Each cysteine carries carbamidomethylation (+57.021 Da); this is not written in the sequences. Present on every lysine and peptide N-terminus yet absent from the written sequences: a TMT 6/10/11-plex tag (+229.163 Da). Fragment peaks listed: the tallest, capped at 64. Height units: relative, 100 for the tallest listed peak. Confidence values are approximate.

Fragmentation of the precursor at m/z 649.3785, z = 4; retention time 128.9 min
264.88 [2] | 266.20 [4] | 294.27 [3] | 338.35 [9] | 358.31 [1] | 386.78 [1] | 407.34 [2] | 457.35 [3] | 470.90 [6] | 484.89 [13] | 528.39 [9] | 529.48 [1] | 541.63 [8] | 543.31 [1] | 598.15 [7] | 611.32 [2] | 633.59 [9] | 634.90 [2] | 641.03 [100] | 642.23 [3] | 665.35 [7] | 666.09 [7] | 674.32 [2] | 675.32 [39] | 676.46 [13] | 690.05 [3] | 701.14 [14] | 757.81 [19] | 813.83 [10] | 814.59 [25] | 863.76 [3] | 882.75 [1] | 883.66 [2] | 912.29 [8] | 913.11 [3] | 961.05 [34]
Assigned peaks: 665.35 [y(11)^2], 701.14 [y(12)^2 +A], 757.81 [y(13)^2 +L], 863.76 [y(15)^2 +VL], 912.29 [y(16)^2 +P], 961.05 [y(17)^2 +P], 641.03 [y(17)^3], 690.05 [y(18)^3 +M[+15.9949]], 358.31 [b(1) +Q], 457.35 [b(2) +V], 528.39 [b(3) +A], 675.32 [b(4) +M[+15.9949]], 338.35 [b(4)^2], 484.89 [b(7)^2 +PPV], 633.59 [b(10)^2 +LLA], 813.83 [y(14)^2 or b(20)^3], 529.48 [b(3) isotope], 676.46 [b(4) isotope]
Assignment: QVAM[+15.9949]PPVLLAPIRPDIVHFVH [0.99]
Mods: oxidation on M4 | Molecular formula: C119[13C]4H197N30[15N]O28S | Theoretical neutral mass: 2593.4770 Da | Mass error: +3.1 ppm | Share of listed intensity explained: 79% | Backbone bonds with an ion: 10 of 20 | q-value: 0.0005 | Measured neutral mass: 2593.485 Da | Termini: one end was not made by the enzyme | Stretches of unproven order: P11-H21

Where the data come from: Sample source (organism): Paratrimastix pyriformis. Conditions of this sample: material: cells; tmt channels: differential centrifugation subcellular fractions (LOPIT). The enzyme used for digestion was trypsin. Data were collected with CID fragmentation on Orbitrap Fusion. Fragments were measured at unit resolution, so match them within 0.5 m/z.